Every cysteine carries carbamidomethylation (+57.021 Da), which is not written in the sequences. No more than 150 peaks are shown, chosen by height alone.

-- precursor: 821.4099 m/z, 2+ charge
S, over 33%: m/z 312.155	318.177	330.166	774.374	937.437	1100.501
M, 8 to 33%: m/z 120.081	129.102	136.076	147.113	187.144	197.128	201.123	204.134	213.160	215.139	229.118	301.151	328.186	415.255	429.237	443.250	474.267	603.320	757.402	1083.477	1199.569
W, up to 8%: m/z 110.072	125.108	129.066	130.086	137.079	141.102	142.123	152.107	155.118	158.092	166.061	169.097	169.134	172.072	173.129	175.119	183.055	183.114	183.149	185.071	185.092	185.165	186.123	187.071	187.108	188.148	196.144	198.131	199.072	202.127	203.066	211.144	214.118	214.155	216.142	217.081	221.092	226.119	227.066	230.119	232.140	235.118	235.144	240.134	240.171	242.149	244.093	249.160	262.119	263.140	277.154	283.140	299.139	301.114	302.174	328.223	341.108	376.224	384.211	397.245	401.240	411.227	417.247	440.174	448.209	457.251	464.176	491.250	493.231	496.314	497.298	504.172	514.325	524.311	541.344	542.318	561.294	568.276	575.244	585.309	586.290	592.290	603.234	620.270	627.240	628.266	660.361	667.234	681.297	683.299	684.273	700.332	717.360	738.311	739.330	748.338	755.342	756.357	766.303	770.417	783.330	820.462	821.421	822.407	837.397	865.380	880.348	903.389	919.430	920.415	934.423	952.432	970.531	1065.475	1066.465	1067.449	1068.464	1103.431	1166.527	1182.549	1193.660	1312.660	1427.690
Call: LTDIVYYGNEGVNGK
Est. probability: 0.99
Molecular formula: C73H112N18O25; Theoretical neutral mass: 1640.8046 Da; Matched intensity: 73%; From protein: TBC1 domain family member 15 (LOC118265313, A0A9R0E9U1); Residues: 224-238; Observed mass: 1640.805 Da; Order not shown by the fragments: L1-T2, N9-E10
What each peak is: 129.102 y1-H2O, 130.086 y1-NH3, 136.076 immonium Y, 137.079 immonium Y iso1, 147.113 y1, 172.072 internal-GN, 185.165 internal-IV-CO, 186.123 y2-H2O, 187.071 internal-EG, 187.108 y2-NH3, 187.144 a2, 188.148 a2 iso1, 197.128 b2-H2O, 198.131 b2-H2O iso1, 199.072 internal-TD-H2O, 201.123 internal-DI-CO, 202.127 internal-DI-CO iso1, 204.134 y2, 213.160 internal-IV, 214.118 internal-VN, 215.139 b2, 216.142 b2 iso1, 217.081 internal-TD, 221.092 internal-YG, 229.118 internal-DI, 230.119 internal-DI iso1, 235.144 internal-VY-CO, 244.093 internal-NE, 263.140 internal-VY, 301.114 internal-GNE, 301.151 y3-NH3, 302.174 a3, 312.155 b3-H2O, 318.177 y3, 328.186 internal-DIV, 330.166 b3, 376.224 internal-IVY, 415.255 a4, 417.247 y4, 429.237 internal-TDIV, 443.250 b4, 464.176 internal-YGNE, 474.267 y5, 491.250 internal-DIVY, 514.325 a5, 524.311 b5-H2O, 542.318 b5, 700.332 y7-NH3, 717.360 y7, 756.357 y8-H2O, 774.374 y8, 919.430 y9-H2O, 920.415 y9-NH3, 937.437 y9, 1083.477 y10-NH3, 1100.501 y10, 1182.549 y11-NH3, 1199.569 y11, 1312.660 y12, 1427.690 y13

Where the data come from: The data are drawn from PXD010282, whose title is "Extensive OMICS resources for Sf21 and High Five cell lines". The study's record names Spodoptera frugiperda and Trichoplusia ni. Recorded for this sample: strain: Sf21; material: cells; extract: tryptic peptides, high pH reversed-phase prefractionated; method: MaxQuant Andromeda peak list, HCD FTMS. The protease here was trypsin. Multiply charged fragments may be listed at their singly charged m/z, since the data were charge-deconvoluted.